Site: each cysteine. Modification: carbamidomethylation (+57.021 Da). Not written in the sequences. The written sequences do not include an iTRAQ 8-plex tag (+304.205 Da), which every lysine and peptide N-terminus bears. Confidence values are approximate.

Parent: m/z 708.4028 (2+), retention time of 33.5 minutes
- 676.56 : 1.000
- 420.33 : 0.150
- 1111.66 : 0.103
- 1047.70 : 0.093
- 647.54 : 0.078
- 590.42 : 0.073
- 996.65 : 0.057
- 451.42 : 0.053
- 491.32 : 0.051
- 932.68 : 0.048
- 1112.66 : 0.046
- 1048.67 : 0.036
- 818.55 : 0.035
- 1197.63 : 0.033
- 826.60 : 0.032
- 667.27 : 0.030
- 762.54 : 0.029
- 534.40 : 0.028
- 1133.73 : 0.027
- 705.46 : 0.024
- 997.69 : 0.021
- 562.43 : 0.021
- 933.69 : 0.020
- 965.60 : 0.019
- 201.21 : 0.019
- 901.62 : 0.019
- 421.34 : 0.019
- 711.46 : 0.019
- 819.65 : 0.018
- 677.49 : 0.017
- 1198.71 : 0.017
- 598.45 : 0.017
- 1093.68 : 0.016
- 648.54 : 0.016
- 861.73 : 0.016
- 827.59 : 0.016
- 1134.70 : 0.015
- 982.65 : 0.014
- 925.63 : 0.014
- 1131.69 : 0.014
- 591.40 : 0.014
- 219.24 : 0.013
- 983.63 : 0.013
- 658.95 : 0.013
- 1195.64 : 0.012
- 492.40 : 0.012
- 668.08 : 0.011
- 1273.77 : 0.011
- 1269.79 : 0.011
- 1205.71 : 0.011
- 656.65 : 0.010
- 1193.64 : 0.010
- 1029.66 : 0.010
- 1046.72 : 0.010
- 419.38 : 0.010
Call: DAVDLM[+15.9949]K (99%)
Mods: oxidation on M6
Theoretical neutral mass: 1414.7951 Da
Precursor error: -2.9 ppm
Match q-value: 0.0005
Neutral mass: 1414.791 Da
Order taken from the database: none
Ion assignments:
ion	m/z
y1	451.42
y2	598.45
y4	826.60
y6	996.65
b1	420.33
b2	491.32
b3	590.42
b4	705.46
b5	818.55
b6	965.60
a3	562.43
b1 isotope	421.34
b2 isotope	492.40
b3 isotope	591.40
b5 isotope	819.65
y4 isotope	827.59
y6 isotope	997.69

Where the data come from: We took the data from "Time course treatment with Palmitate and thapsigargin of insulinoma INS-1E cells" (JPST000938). Sample organism: Rattus rattus. Recorded for this sample: material: INS-1E insulinoma cells; strain: INS-1E. The protease here was trypsin. Instrument: LTQ Orbitrap Velos (fragmentation by CID). Fragment tolerance: 0.5 m/z.